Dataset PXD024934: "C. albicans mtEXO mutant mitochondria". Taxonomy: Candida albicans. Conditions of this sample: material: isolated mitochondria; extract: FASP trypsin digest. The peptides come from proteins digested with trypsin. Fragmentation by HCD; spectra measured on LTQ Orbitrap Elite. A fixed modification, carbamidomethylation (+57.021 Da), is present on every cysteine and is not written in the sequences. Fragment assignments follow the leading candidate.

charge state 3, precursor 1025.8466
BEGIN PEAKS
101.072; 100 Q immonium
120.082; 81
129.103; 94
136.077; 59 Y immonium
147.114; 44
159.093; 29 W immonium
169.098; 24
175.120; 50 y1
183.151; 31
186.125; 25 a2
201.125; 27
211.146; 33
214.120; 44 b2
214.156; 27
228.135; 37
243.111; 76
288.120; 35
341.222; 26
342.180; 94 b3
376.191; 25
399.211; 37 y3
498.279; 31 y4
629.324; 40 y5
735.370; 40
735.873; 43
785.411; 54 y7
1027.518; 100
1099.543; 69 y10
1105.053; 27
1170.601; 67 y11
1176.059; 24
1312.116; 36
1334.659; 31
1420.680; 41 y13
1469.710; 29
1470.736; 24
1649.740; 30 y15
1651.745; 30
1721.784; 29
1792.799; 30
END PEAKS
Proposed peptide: VNQIGTLTESIQAANDSYAAGWGVMVSHR 90%
Theoretical neutral mass: 3074.4880 Da
Mass error: +9.7 ppm
Intensity explained: 44%
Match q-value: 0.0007
Measured neutral mass: 3074.518 Da